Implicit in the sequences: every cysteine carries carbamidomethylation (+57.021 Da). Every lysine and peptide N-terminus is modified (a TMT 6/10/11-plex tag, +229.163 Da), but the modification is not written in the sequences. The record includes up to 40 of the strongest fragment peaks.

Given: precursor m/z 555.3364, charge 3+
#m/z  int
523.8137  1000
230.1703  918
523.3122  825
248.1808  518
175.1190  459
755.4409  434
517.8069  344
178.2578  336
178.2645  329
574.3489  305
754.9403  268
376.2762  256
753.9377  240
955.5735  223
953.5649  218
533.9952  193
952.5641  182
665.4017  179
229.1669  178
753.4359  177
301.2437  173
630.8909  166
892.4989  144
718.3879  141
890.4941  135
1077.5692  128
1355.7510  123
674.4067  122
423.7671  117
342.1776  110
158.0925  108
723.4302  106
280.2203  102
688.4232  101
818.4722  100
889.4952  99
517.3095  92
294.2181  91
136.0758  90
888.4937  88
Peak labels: 175.1190 (y1); 517.3095 (y5); 818.4722 (y8); 1077.5692 (y10); 294.2181 (b1++); 423.7671 (b3++); 517.8069 (b5++); 574.3489 (b6++); 630.8909 (b7++); 674.4067 (b8++); 158.0925 (y1-NH3); 665.4017 (b8-H2O++); 230.1703 (tag ion)
Peptide: KMQSTLISAAR (prob. 99%)
Theoretical neutral mass: 1662.9857 Da | Mass error: +1.0 ppm | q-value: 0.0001 | Observed mass: 1662.987 Da

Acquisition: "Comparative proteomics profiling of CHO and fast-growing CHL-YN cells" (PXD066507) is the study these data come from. The sample analysed here came from Cricetulus griseus. Proteins were subjected to digestion with trypsin. For these measurements the instrument was Orbitrap Fusion Lumos and fragmentation was done by HCD.